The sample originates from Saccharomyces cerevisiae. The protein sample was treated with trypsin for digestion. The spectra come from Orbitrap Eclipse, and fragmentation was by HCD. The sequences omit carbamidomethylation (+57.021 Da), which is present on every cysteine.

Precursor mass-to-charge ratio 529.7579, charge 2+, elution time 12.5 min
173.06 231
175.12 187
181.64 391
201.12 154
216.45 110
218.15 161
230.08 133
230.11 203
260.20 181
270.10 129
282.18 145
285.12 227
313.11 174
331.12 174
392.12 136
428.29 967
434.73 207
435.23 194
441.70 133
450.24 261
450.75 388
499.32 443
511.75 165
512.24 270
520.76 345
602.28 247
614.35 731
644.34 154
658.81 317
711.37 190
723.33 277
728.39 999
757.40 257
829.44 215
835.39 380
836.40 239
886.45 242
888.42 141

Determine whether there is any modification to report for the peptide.
No, nothing to report.

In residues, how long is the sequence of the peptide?
11 residues.

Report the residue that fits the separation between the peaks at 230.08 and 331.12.
Gap of 101.04 observed, consistent with residue mass 101.05 for threonine (T).

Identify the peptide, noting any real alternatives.
GDGTNDAPALK, probability 99%

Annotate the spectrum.
b2 (173.06), b3 (230.08), y2 (260.20), internal PAL (282.18), b4-H2O (313.11), b4 (331.12), y4 (428.29), y9-H2O^2+ (434.73), y5 (499.32), precursor-H2O^2+ (520.76), y6 (614.35), y7 (728.39), y8 (829.44), y9 (886.45)

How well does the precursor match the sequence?
The calculated m/z equals 529.7593; accordingly, the error equals -2.6 ppm.

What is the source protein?
Calcium-transporting ATPase 2 (PMC1, P38929), residues 840 to 850.

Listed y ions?
y2, y4, y5, y6, y7, y8 and y9.